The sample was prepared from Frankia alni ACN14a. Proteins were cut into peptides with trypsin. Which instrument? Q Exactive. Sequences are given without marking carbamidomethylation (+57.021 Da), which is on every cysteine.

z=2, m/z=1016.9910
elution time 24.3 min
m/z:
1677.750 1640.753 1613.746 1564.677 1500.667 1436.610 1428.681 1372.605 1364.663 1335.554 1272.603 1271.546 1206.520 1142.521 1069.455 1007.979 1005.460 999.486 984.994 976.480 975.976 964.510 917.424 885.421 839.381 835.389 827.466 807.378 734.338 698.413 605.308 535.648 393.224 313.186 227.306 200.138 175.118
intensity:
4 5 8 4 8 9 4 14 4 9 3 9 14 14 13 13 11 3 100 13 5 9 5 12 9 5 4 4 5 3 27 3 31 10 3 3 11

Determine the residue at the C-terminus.
Arginine, written R.

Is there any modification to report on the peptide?
Yes. Modification(s): oxidation on M11.

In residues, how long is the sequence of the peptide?
Number of residues: 18.

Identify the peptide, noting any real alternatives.
AKGVLQTEHSM[+15.9949]TEPDAFR
Confidence: 0.99

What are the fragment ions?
[(175.118, "y1"), (200.138, "b2"), (393.224, "y3"), (605.308, "y5"), (698.413, "b7"), (734.338, "y6"), (807.378, "y14-CH4SO²⁺"), (827.466, "b8"), (835.389, "y7"), (839.381, "y14²⁺"), (885.421, "y16-CH4SO²⁺"), (917.424, "y16²⁺"), (964.510, "b9"), (984.994, "precursor-CH4SO²⁺"), (1005.460, "y9-CH4SO"), (1007.979, "precursor-H2O²⁺"), (1069.455, "y9"), (1142.521, "y10-CH4SO"), (1206.520, "y10"), (1335.554, "y11"), (1372.605, "y12-CH4SO"), (1428.681, "b13"), (1436.610, "y12"), (1500.667, "y13-CH4SO"), (1564.677, "y13"), (1613.746, "y14-CH4SO"), (1640.753, "b15"), (1677.750, "y14")]

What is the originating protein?
Transcriptional regulatory protein PdtaR (FRAAL4619, Q0RGX5), residues 153 to 170.

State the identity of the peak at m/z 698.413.
The peak at m/z 698.413 belongs to b7, i.e. the first 7 residues (AKGVLQT), charge 1+.

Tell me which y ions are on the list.
y1, y3, y5, y6, y7, y9, y10, y11, y12, y13, y14 and y16.

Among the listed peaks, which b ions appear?
b2, b7, b8, b9, b13 and b15.